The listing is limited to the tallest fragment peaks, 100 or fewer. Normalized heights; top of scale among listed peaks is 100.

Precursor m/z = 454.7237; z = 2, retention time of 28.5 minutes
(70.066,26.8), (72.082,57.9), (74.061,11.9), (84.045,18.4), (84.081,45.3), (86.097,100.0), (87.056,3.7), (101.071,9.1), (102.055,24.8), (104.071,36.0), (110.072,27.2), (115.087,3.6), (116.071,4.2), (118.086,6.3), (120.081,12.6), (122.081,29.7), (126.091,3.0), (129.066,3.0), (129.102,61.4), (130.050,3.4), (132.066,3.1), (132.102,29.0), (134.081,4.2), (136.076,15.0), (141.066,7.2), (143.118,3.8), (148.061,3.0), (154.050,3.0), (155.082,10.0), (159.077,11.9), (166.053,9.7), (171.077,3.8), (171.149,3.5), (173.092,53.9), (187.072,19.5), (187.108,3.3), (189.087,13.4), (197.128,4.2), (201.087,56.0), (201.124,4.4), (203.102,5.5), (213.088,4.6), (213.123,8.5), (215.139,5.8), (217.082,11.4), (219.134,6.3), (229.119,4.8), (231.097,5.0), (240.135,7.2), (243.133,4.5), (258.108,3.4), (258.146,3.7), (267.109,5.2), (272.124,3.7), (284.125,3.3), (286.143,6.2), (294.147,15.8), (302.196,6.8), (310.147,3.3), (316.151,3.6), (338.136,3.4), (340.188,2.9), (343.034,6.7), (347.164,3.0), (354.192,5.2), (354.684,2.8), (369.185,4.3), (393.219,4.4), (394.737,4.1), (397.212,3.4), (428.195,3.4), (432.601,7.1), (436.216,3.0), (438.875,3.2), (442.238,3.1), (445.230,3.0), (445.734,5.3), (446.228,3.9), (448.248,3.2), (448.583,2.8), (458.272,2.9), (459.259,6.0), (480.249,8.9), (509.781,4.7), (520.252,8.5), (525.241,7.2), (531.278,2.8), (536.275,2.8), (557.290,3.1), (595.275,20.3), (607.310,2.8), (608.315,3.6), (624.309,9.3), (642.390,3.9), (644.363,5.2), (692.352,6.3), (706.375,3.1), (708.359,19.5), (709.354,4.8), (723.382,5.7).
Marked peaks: 166.05 y1 +M(ox), 294.15 y2 +K, 393.22 y3 +V, 480.25 y4 +S, 595.28 y5 +D, 708.36 y6 +I, 354.68 y6 2+, 201.09 b2 +AE, 531.28 y5-CH4SO, 644.36 y6-CH4SO, 173.09 a2, 316.15 int. IDS, 72.08 immonium V, 84.05 immonium E-H2O, 84.08 immonium K-NH3, 86.10 immonium L/I, 102.06 immonium E
Matches:
  AEIDSVKM(ox) - 99%
Mods: oxidation on M8
Elemental formula: C37H65N9O15S
Monoisotopic mass: 907.4321 Da
Error: +0.8 ppm
Explained intensity: 42%
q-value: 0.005
Species: Homo sapiens
Measured neutral mass: 907.433 Da
Order not shown by the fragments: A1-E2

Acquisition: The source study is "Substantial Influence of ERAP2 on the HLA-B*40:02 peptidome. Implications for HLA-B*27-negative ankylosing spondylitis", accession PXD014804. Taxon: Homo sapiens. Experimental condition: strain: HMy2.C1R transfected with HLA-B*40:02; material: B lymphoblastoid cells; extract: HLA class I-bound peptides (W6/32 immunoaffinity, acid elution). No protease step here; the peptides were measured undigested. The peptide ions were fragmented by HCD; the mass spectrometer was Q Exactive.